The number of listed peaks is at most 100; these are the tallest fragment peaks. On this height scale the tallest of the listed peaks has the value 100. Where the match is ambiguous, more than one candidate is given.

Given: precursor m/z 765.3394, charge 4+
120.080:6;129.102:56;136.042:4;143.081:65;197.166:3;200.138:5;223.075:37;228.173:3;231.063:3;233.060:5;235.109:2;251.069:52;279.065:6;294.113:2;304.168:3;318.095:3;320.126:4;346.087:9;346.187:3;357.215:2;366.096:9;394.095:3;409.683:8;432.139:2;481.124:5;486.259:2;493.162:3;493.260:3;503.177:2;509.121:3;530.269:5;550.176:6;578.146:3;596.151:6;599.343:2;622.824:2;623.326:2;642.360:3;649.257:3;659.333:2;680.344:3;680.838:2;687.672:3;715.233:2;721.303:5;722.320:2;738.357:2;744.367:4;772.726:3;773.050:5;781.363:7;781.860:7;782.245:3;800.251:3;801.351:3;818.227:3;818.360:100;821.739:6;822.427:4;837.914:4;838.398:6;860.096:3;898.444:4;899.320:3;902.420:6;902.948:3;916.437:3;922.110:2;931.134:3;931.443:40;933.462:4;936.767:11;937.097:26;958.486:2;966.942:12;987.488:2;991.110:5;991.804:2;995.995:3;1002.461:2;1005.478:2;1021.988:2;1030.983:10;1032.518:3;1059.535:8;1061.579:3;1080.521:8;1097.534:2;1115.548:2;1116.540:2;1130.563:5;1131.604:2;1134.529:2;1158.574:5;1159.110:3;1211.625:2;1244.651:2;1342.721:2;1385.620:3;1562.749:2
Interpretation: SM[+31.9898]DDDFGVVKEEISDDNAKLPC[+125.0477]FNGR
Conf.: low
Precursor neutral mass: 3057.328 Da
Fragment ions:
818.360: y6
251.069: b2
931.443: y7
223.075: a2
937.097: y24+++ iso1
966.942: y16++
936.767: y24+++
1030.983: y17++
346.087: DDD internal
366.096: b3
409.683: y6++
1059.535: y8
1080.521: y18++
781.860: y13++ iso1
781.363: y13++
596.151: b5
902.420: y15++
279.065: M[+31.9898]D internal
120.080: Imm-F
821.739: y21+++
1130.563: y9
233.060: b2-H2O
481.124: b4
530.269: y8++
200.138: AK internal
1158.574: y20++
991.110: y25+++
721.303: y5
837.914: y14++
320.126: DFG internal
228.173: VK internal
509.121: M[+31.9898]DDD internal
782.245: b7-H2O
800.251: b7
493.260: y4
231.063: DD internal
394.095: M[+31.9898]DD internal
899.320: b8
318.095: SDD internal
346.187: y3
578.146: b5-H2O
304.168: FGV internal
687.672: y17+++
860.096: y22+++
772.726: y20+++
623.326: y10++ iso1
432.139: SDDN internal
622.824: y10++
486.259: VKEE internal
357.215: VKE internal
1021.988: y17-H2O++

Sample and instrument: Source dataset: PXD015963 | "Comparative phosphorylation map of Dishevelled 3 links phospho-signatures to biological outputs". The sample comes from Homo sapiens. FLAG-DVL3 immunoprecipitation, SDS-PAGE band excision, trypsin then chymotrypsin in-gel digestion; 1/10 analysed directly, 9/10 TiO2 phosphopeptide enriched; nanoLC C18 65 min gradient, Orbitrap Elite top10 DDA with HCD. Proteins were subjected to digestion with trypsin. Fragment spectra were generated by HCD and measured on LTQ Orbitrap Elite.